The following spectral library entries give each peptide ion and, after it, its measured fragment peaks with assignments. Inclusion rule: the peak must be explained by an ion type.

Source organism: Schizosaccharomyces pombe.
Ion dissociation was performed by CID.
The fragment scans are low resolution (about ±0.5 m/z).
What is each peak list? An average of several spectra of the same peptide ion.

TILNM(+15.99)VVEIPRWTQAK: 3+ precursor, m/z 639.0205
(187.2,2) = a(2);
(215.2,2) = b(2);
(444.0,3) = y(7)²⁺;
(500.5,6) = y(8)²⁺;
(564.9,5) = y(9)²⁺;
(567.9,34) = y(14)³⁺;
(614.6,11) = y(10)²⁺;
(664.1,12) = y(11)²⁺;
(737.7,10) = y(12)²⁺;
(794.7,39) = y(13)²⁺;
(851.2,100) = y(14)²⁺
Est. probability: 99%

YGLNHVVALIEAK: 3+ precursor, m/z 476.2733
(218.2,17) = y(2);
(221.1,7) = b(2);
(334.2,4) = b(3);
(342.7,10) = b(6)²⁺;
(347.3,5) = y(3);
(392.4,9) = b(7)²⁺;
(460.3,27) = y(4);
(490.5,5) = y(9)²⁺;
(547.6,21) = y(10)²⁺;
(568.3,3) = b(5)-NH3;
(573.4,20) = y(5);
(574.4,5) = y(5) iso1;
(585.3,14) = b(5);
(586.3,6) = b(5) iso1;
(604.1,50) = y(11)²⁺;
(605.6,13) = b(11)²⁺;
(632.6,100) = y(12)²⁺;
(644.4,55) = y(6);
(645.4,15) = y(6) iso1;
(684.4,7) = b(6);
(743.5,38) = y(7);
(744.5,13) = y(7) iso1;
(783.4,6) = b(7);
(854.5,7) = b(8);
(855.5,3) = b(8) iso1;
(967.5,6) = b(9);
(968.6,3) = b(9) iso1
Est. probability: 99%

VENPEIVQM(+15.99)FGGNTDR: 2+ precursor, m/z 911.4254
(391.3,7) = y(3);
(505.1,9) = y(4);
(562.3,23) = y(5);
(619.4,46) = y(6);
(620.3,7) = y(6) iso1;
(665.4,18) = b(6)-NH3;
(682.4,25) = b(6);
(683.3,7) = b(6) iso1;
(731.6,15) = y(13)-H2O²⁺;
(740.4,100) = y(13)²⁺;
(764.4,21) = b(7)-NH3;
(765.5,12) = b(7)-NH3 iso1;
(766.4,39) = y(7);
(781.4,29) = b(7);
(782.4,11) = b(7) iso1;
(797.5,49) = y(14)²⁺;
(892.5,12) = b(8)-NH3;
(902.3,12) = parent-H2O²⁺;
(1024.5,26) = y(9)-NH3;
(1025.4,8) = y(9)-NH3 iso1;
(1039.4,6) = b(9)-NH3;
(1041.4,79) = y(9);
(1042.5,19) = y(9) iso1;
(1056.5,19) = b(9);
(1122.4,8) = y(10)-H2O;
(1140.5,86) = y(10);
(1141.5,26) = y(10) iso1;
(1186.5,6) = b(10)-NH3;
(1203.6,27) = b(10);
(1204.6,9) = b(10) iso1;
(1243.5,6) = b(11)-NH3;
(1253.6,27) = y(11);
(1254.7,11) = y(11) iso1;
(1260.6,16) = b(11);
(1317.6,8) = b(12);
(1431.7,8) = b(13);
(1479.7,30) = y(13);
(1480.7,15) = y(13) iso1;
(1647.8,12) = b(15);
(1648.8,6) = b(15) iso1
Est. probability: 99%

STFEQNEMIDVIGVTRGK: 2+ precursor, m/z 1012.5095
(461.3,18) = y(4);
(560.4,8) = y(5);
(599.3,7) = y(6)-H2O;
(617.4,70) = y(6);
(618.4,18) = y(6) iso1;
(690.3,6) = b(6)-NH3;
(716.7,6) = y(13)²⁺;
(730.5,49) = y(7);
(731.5,18) = y(7) iso1;
(819.4,11) = b(7)-NH3;
(829.6,94) = y(8);
(830.7,31) = y(8) iso1;
(836.3,13) = b(7);
(845.2,11) = y(15)²⁺;
(918.8,28) = y(16)²⁺;
(944.6,100) = y(9);
(945.7,33) = y(9) iso1;
(950.4,9) = b(8)-NH3;
(967.6,7) = b(8);
(1039.7,7) = y(10)-H2O;
(1057.7,67) = y(10);
(1058.6,24) = y(10) iso1;
(1063.5,6) = b(9)-NH3;
(1171.6,7) = y(11)-NH3;
(1188.6,57) = y(11);
(1189.6,29) = y(11) iso1;
(1195.4,18) = b(10);
(1277.5,6) = b(11)-NH3;
(1294.7,9) = b(11);
(1299.8,6) = y(12)-H2O;
(1300.7,8) = y(12)-NH3;
(1317.7,27) = y(12);
(1318.6,12) = y(12) iso1;
(1414.8,10) = y(13)-NH3;
(1431.8,30) = y(13);
(1432.7,18) = y(13) iso1
Est. probability: 99%

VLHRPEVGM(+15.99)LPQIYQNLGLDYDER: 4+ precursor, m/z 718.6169
(419.2,2) = y(3);
(582.2,5) = y(4);
(631.4,11) = b(16)³⁺;
(669.2,100) = b(17)³⁺;
(688.3,19) = b(18)³⁺;
(697.2,23) = y(5);
(698.3,6) = y(5) iso1;
(744.0,11) = b(13)²⁺;
(764.2,10) = b(20)³⁺;
(810.4,6) = y(6);
(818.6,9) = b(21)³⁺;
(867.3,35) = y(7);
(868.4,6) = y(7) iso1;
(946.6,11) = b(16)²⁺;
(980.4,2) = y(8);
(1031.8,9) = b(18)²⁺;
(1094.5,3) = y(9)
Est. probability: 99%